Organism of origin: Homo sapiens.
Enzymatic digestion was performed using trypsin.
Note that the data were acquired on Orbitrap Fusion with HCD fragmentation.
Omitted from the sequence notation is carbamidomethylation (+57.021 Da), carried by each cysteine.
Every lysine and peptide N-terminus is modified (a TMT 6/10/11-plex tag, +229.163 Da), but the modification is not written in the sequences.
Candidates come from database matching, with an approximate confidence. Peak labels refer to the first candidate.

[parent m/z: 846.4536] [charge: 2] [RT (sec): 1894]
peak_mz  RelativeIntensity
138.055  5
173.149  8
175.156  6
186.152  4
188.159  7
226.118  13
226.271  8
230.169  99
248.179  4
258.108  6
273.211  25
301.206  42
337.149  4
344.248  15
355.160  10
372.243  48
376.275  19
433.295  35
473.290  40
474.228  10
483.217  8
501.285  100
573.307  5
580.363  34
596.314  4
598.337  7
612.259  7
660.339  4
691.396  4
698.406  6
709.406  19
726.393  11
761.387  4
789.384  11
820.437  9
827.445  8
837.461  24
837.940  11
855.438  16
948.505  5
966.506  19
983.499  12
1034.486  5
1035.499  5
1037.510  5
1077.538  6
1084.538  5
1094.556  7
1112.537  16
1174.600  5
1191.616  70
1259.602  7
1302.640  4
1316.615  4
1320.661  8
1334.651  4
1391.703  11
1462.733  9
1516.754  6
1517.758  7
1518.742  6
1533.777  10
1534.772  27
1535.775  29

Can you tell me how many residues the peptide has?
Residue count: 11.

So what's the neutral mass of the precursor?
1690.893 Da, where the mass equals 2 times (m/z − 1.00728).

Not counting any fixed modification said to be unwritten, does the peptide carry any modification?
Modifications to report: none.

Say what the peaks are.
m/z 501.285: b_3
m/z 230.169: intact tag
m/z 1191.616: y_8
m/z 372.243: b_2
m/z 301.206: b_1
m/z 473.290: a_3
m/z 433.295: y_2
m/z 580.363: y_3
m/z 273.211: a_1
m/z 837.461: y_5
m/z 966.506: y_6
m/z 709.406: y_4
m/z 376.275: y_1
m/z 855.438: b_6
m/z 1112.537: b_8
m/z 344.248: a_2
m/z 226.118: internal PQ
m/z 983.499: b_7
m/z 726.393: b_5
m/z 1391.703: y_10
m/z 837.940: parent-NH3++
m/z 355.160: internal EPQ
m/z 820.437: y_5-NH3
m/z 483.217: internal PQEQ
m/z 1320.661: y_9
m/z 827.445: a_6
m/z 1094.556: y_7
m/z 598.337: b_4
m/z 612.259: internal PQEQE
m/z 1259.602: b_9
m/z 698.406: a_5
m/z 1077.538: y_7-NH3
m/z 258.108: internal QE
m/z 1174.600: y_8-NH3
m/z 1084.538: a_8
m/z 691.396: y_4-H2O
m/z 596.314: y_8++
m/z 1316.615: b_10
m/z 337.149: internal EPQ-H2O
m/z 1302.640: y_9-H2O

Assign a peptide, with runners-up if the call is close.
AAEPQEQEFGK (0.99)

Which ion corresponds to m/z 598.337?
You are looking at b_4 at m/z 598.337, which corresponds to the first 4 residues (AAEP), charge 1+.